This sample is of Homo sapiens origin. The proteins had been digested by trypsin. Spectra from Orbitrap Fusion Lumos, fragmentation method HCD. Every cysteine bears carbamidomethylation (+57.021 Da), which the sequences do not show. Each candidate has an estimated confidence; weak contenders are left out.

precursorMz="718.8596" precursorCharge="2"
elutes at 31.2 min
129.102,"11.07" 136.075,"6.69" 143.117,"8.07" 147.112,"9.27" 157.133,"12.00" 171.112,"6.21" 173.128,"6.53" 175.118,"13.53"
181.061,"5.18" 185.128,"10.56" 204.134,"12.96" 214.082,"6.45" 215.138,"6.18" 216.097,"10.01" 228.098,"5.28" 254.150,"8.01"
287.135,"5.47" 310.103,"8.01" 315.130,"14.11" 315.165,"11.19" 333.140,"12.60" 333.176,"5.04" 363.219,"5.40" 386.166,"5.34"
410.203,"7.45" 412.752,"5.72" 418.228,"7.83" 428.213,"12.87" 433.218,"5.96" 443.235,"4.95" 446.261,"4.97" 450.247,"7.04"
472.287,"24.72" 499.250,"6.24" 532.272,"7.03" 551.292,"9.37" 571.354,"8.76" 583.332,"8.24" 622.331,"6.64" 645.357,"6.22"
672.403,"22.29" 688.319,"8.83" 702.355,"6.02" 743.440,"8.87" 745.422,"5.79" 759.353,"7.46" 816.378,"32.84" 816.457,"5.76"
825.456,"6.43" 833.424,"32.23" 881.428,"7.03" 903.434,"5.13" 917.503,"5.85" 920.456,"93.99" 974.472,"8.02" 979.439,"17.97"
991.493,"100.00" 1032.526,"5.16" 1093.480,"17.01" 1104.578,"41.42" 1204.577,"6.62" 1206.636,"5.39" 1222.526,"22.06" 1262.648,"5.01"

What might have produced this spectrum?
1. SSGTLASNPATFQR - 99%

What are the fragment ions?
{"internal LA-CO": 157.13, "y(1)": 175.12, "internal LA": 185.13, "b(3)-H2O": 214.08, "internal TL": 215.14, "b(4)-H2O": 315.13, "b(4)": 333.14, "b(5)-H2O": 428.21, "y(3)-NH3": 433.22, "y(3)": 450.25, "b(6)-H2O": 499.25, "y(4)": 551.29, "y(5)": 622.33, "y(6)-NH3": 702.36, "y(7)": 833.42, "y(8)-NH3": 903.43, "y(8)": 920.46, "y(9)-NH3": 974.47, "y(9)": 991.49, "y(10)": 1104.58, "y(12)": 1262.65}

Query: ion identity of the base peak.
What appears at m/z 991.493 is y(9), namely the last 9 residues (ASNPATFQR), charge 1+.